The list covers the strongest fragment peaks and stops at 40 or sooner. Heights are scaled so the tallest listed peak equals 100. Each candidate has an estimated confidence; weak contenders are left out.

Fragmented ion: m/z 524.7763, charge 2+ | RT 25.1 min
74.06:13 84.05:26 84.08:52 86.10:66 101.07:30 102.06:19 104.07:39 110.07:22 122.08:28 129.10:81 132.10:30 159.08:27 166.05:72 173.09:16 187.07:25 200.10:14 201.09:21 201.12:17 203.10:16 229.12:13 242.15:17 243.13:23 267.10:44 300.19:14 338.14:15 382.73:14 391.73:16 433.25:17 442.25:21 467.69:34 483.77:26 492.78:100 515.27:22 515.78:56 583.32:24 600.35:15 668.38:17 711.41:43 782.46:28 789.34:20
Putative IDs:
* REPSLKATM[+15.9949] | confident
Mods: oxidation on M9
Share of listed intensity explained: 54%
Backbone bonds with an ion: 4 of 8
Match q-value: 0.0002
Protein match: Alpha-1,3/1,6-mannosyltransferase ALG2 (ALG2, Q9H553)
Taxon: Homo sapiens
Residues whose order the peaks leave open: R1-L5
Annotation:
74.06 13 immonium T
84.05 26 immonium E-H2O
84.08 52 immonium K-NH3
86.10 66 immonium L/I
101.07 30 ?
102.06 19 immonium E
104.07 39 ?
110.07 22 ?
122.08 28 ?
129.10 81 ?
132.10 30 ?
159.08 27 ?
166.05 72 y1
173.09 16 ?
187.07 25 ?
200.10 14 ?
201.09 21 ?
201.12 17 ?
203.10 16 y2-CH4SO
229.12 13 ?
242.15 17 ?
243.13 23 ?
267.10 44 y2
300.19 14 ?
338.14 15 y3
382.73 14 b7-H2O++
391.73 16 b7++
433.25 17 b8-H2O++
442.25 21 b8++
467.69 34 ?
483.77 26 ?
492.78 100 prec-CH4SO++
515.27 22 ?
515.78 56 prec-H2O++
583.32 24 b5
600.35 15 ?
668.38 17 ?
711.41 43 b6
782.46 28 b7
789.34 20 ?

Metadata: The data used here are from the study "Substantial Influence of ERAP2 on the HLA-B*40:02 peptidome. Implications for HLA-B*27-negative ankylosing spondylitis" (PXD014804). The sample comes from Homo sapiens. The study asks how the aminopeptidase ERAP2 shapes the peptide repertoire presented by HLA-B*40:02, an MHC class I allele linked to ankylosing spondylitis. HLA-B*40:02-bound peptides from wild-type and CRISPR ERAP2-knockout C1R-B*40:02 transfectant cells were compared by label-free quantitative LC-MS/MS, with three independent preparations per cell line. Conditions of this sample: strain: HMy2.C1R transfected with HLA-B*40:02; material: B lymphoblastoid cells; extract: HLA class I-bound peptides (W6/32 immunoaffinity, acid elution). Was there a digestion step? No, the peptides were measured without protease treatment. Mass spectrometer Q Exactive, fragmentation HCD.